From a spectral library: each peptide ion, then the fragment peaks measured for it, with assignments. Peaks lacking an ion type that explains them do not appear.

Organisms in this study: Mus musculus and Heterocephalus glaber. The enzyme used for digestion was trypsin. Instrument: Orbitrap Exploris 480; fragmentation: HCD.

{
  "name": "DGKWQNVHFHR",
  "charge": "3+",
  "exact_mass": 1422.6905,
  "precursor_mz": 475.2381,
  "peak_list": [[937.477,10,"y7"],[920.448,8,"y7-17"],[809.418,25,"y6"],[729.332,8,"b6"],[695.370,14,"y5"],[596.306,61,"y4"],[562.282,37,"y8(2+)"],[553.768,31,"y8-17(2+)"],[460.729,28,"y7-17(2+)"],[459.247,63,"y3"],[436.897,11,"y10(3+)"],[422.191,9,"int HFH"],[315.143,7,"int WQ"],[312.180,19,"y2"],[298.657,19,"y4(2+)"],[283.141,11,"b3-18"],[214.120,15,"int NV"],[186.124,100,"int GK"],[175.119,37,"y1"],[159.092,24,"immonium W"],[110.071,44,"immonium H"]]
}
Estimated probability: 99%